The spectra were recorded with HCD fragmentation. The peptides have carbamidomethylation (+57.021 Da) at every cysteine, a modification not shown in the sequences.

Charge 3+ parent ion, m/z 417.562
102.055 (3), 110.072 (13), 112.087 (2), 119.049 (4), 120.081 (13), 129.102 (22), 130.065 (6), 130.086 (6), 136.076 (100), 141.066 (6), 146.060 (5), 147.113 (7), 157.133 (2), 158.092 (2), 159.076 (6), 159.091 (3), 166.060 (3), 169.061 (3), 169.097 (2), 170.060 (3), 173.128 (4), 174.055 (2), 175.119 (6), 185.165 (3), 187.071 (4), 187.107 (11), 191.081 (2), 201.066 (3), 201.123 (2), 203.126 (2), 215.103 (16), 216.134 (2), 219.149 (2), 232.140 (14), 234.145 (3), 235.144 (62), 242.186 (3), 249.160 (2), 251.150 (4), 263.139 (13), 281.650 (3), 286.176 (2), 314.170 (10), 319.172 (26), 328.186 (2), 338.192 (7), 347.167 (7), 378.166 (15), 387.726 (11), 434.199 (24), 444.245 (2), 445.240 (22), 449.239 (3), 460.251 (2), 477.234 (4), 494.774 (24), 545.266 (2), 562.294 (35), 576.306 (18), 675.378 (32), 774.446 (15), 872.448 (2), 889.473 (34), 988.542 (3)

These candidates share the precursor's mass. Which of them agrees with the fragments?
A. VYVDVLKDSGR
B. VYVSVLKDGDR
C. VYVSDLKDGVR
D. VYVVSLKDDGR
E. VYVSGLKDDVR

VYVDVLKDSGR, listed as A. Number of matched b and y ions: 17 for A, 9 for B, 8 for C, 9 for D and 8 for E.

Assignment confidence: 0.99
Peak annotations: 175.119 (y1); 232.140 (y2); 319.172 (y3); 434.199 (y4); 562.294 (y5); 281.650 (y5(2+)); 675.378 (y6); 338.192 (y6(2+)); 774.446 (y7); 387.726 (y7(2+)); 889.473 (y8); 445.240 (y8(2+)); 988.542 (y9); 494.774 (y9(2+)); 263.139 (b2); 477.234 (b4); 576.306 (b5); 158.092 (y1-NH3); 545.266 (y5-NH3); 872.448 (y8-NH3); 235.144 (a2); 449.239 (a4); 187.107 (internal-VD-CO); 215.103 (internal-VD); 242.186 (internal-LK); 314.170 (internal-VDV); 328.186 (internal-DVL); 378.166 (internal-YVD); 444.245 (internal-LKDS); 112.087 (R-NH3 immonium); 136.076 (Y immonium)